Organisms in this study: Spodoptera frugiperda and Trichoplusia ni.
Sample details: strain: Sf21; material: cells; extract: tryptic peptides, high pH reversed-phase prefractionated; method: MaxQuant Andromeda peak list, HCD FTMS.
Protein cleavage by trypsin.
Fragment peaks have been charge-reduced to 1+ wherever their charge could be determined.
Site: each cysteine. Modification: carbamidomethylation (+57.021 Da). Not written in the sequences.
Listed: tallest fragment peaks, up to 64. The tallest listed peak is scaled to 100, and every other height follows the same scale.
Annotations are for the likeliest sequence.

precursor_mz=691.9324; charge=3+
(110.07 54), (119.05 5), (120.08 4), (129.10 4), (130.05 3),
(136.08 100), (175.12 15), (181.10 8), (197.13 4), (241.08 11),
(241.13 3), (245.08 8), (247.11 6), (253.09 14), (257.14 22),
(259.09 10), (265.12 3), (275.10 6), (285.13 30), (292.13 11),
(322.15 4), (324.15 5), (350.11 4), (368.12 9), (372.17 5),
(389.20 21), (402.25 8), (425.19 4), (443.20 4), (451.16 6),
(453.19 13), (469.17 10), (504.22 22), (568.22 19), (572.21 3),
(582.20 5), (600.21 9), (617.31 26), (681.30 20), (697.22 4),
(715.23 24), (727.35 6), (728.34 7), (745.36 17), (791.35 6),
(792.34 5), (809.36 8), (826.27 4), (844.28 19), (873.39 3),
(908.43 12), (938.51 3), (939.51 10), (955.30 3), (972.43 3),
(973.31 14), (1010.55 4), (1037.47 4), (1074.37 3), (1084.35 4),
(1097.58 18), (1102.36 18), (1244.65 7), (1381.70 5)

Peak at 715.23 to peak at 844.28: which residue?
The residue matching the gap of 129.05 is glutamate (E), residue mass 129.04.

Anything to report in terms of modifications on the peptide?
Yes, the peptide carries oxidation on M15.

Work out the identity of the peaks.
136.08,imm. Y
110.07,imm. H
617.31,y(5)-CH4SO
715.23,b(6)
504.22,y(4)-CH4SO
389.20,y(3)-CH4SO
681.30,y(5)
568.22,y(4)
844.28,b(7)
1102.36,b(9)
745.36,y(6)-CH4SO
175.12,y(1)
253.09,b(2)
973.31,b(8)
453.19,y(3)
908.43,y(7)-CH4SO
292.13,int YQ
241.08,int EE-H2O
259.09,int EE
469.17,b(4)
368.12,b(3)
600.21,b(5)
809.36,y(6)
245.08,int DE
451.16,b(4)-H2O
791.35,y(6)-H2O
582.20,b(5)-H2O
792.34,y(6)-NH3
322.15,y(2)
826.27,b(7)-H2O
1084.35,b(9)-H2O
350.11,b(3)-H2O
697.22,b(6)-H2O
1037.47,y(8)-CH4SO
955.30,b(8)-H2O
572.21,a(5)
972.43,y(7)
1074.37,a(9)

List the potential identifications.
{"HDDTMDEEEYQLDMM(+15.99)R": "probable", "HDDTMDEEEYQLDM(+15.99)MR": "unlikely"}
The fragments leave the site open.

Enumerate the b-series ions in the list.
b2, b3, b4, b5, b6, b7, b8 and b9.

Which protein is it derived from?
Eukaryotic translation initiation factor 3 subunit H (LOC126911027, A0A2H1UZY3, Spodoptera frugiperda), residues 70 to 85.

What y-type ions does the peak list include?
y1, y2, y3, y4, y5, y6 and y7.

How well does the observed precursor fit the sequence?
The expected m/z is 691.9327, making the error -0.4 ppm.